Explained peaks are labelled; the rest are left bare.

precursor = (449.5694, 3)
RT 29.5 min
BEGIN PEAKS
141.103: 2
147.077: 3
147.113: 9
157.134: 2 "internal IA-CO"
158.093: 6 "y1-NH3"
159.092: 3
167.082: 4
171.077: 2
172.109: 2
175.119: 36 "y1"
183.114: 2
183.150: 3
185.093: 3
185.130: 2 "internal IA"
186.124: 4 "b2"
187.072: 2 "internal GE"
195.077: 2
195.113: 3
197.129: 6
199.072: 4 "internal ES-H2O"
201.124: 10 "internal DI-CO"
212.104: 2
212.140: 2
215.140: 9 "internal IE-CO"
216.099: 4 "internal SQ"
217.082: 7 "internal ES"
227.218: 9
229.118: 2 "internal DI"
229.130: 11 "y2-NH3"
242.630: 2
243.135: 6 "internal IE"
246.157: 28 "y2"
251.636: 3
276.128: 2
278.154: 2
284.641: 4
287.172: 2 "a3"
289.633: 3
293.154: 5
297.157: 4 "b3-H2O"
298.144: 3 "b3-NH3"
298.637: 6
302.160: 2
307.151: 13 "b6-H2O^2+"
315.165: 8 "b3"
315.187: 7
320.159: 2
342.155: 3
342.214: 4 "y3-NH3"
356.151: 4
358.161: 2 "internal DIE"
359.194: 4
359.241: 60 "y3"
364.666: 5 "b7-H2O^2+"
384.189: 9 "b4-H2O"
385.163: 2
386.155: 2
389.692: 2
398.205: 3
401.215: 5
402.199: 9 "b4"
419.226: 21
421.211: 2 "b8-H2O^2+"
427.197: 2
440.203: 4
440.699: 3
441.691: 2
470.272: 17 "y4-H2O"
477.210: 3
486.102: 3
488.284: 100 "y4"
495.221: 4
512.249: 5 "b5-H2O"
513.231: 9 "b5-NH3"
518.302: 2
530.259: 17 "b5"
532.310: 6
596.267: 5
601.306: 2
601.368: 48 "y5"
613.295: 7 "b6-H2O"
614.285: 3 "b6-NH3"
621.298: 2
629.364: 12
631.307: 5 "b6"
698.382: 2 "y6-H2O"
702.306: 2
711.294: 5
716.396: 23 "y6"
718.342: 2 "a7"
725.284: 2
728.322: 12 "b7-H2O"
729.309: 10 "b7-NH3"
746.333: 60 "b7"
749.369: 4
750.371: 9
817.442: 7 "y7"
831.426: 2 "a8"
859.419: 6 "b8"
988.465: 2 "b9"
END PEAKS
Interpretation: KGESQTDIEIAR (prob. 0.99)
Modified residues: none | Theoretical neutral mass: 1345.6838 Da | Precursor error: +1.9 ppm | Explained intensity: 73% | Bond coverage: 10 of 11 | Source protein: T-complex protein 1 subunit gamma (cct3, Q8JHI7) | Protein positions: 248-259 | Organism: Danio rerio | Observed mass: 1345.686 Da

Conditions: Sample organism: Danio rerio. Proteolysis: trypsin. Frag. method: HCD.